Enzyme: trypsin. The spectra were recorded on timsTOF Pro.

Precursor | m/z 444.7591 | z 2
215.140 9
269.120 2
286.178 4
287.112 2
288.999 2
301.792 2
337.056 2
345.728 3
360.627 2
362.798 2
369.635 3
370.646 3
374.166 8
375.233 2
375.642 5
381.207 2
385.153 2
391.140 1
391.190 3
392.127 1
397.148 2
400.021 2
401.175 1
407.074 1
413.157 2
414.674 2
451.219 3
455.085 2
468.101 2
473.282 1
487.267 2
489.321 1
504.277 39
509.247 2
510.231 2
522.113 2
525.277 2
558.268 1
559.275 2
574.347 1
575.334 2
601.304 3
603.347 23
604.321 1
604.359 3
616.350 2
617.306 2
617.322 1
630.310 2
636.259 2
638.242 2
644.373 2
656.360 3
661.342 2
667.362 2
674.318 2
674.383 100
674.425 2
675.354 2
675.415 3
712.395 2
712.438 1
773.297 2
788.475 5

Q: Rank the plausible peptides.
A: TLAVISER - probable, 95%

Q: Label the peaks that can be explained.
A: b2 215.140, b3 286.178, y3-NH3 374.166, y3 391.190, y4 504.277, y5 603.347, y6 674.383

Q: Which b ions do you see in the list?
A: b2 and b3.

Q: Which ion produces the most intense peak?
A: mz=674.383; ion=y6; description=the last 6 residues (AVISER), charge 1+

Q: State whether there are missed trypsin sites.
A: No missed sites.